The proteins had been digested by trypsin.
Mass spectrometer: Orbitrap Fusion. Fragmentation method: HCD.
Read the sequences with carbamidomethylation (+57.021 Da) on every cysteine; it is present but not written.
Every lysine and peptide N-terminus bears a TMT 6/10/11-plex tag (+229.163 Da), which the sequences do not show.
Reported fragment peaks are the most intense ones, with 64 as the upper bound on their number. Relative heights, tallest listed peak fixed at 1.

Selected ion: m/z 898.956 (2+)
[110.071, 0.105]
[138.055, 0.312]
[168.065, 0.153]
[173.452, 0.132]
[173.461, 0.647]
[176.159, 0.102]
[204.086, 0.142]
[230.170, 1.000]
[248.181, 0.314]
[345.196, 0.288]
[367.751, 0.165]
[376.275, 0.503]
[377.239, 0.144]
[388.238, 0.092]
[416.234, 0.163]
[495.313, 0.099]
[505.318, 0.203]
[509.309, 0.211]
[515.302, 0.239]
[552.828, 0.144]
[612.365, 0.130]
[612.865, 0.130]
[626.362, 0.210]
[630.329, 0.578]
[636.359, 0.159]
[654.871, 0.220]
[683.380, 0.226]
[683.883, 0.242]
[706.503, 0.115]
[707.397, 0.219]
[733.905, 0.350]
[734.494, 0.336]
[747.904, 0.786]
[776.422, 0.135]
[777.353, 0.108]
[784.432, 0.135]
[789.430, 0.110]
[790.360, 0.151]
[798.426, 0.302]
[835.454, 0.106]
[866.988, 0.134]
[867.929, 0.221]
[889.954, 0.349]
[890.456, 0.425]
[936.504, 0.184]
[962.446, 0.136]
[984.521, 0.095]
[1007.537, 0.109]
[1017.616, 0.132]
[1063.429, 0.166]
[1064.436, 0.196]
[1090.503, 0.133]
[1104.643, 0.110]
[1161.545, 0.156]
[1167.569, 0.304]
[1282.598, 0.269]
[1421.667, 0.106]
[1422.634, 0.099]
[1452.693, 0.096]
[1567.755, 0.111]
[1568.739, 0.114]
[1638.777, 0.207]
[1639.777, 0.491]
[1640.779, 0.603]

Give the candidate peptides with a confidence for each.
DAVDCATQAMEK
Confidence: 90%

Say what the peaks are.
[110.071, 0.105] n/a
[138.055, 0.312] n/a
[168.065, 0.153] n/a
[173.452, 0.132] n/a
[173.461, 0.647] n/a
[176.159, 0.102] n/a
[204.086, 0.142] n/a
[230.170, 1.000] tag ion
[248.181, 0.314] n/a
[345.196, 0.288] b1
[367.751, 0.165] n/a
[376.275, 0.503] y1
[377.239, 0.144] n/a
[388.238, 0.092] a2
[416.234, 0.163] b2
[495.313, 0.099] n/a
[505.318, 0.203] y2
[509.309, 0.211] n/a
[515.302, 0.239] b3
[552.828, 0.144] n/a
[612.365, 0.130] n/a
[612.865, 0.130] n/a
[626.362, 0.210] n/a
[630.329, 0.578] b4
[636.359, 0.159] y3
[654.871, 0.220] n/a
[683.380, 0.226] n/a
[683.883, 0.242] n/a
[706.503, 0.115] n/a
[707.397, 0.219] y4
[733.905, 0.350] n/a
[734.494, 0.336] n/a
[747.904, 0.786] n/a
[776.422, 0.135] n/a
[777.353, 0.108] n/a
[784.432, 0.135] n/a
[789.430, 0.110] n/a
[790.360, 0.151] b5
[798.426, 0.302] n/a
[835.454, 0.106] y5
[866.988, 0.134] n/a
[867.929, 0.221] n/a
[889.954, 0.349] n/a
[890.456, 0.425] n/a
[936.504, 0.184] y6
[962.446, 0.136] b7
[984.521, 0.095] n/a
[1007.537, 0.109] y7
[1017.616, 0.132] n/a
[1063.429, 0.166] n/a
[1064.436, 0.196] n/a
[1090.503, 0.133] b8
[1104.643, 0.110] n/a
[1161.545, 0.156] b9
[1167.569, 0.304] y8
[1282.598, 0.269] y9
[1421.667, 0.106] n/a
[1422.634, 0.099] n/a
[1452.693, 0.096] y11
[1567.755, 0.111] n/a
[1568.739, 0.114] n/a
[1638.777, 0.207] n/a
[1639.777, 0.491] n/a
[1640.779, 0.603] n/a

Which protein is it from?
Dynein light chain 2, cytoplasmic (DYNLL2, Q96FJ2), residues 20 to 31.

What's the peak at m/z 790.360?
Peak m/z 790.360 -> b5: the first 5 residues (DAVDC), charge 1+.

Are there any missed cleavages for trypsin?
Missed sites: 0.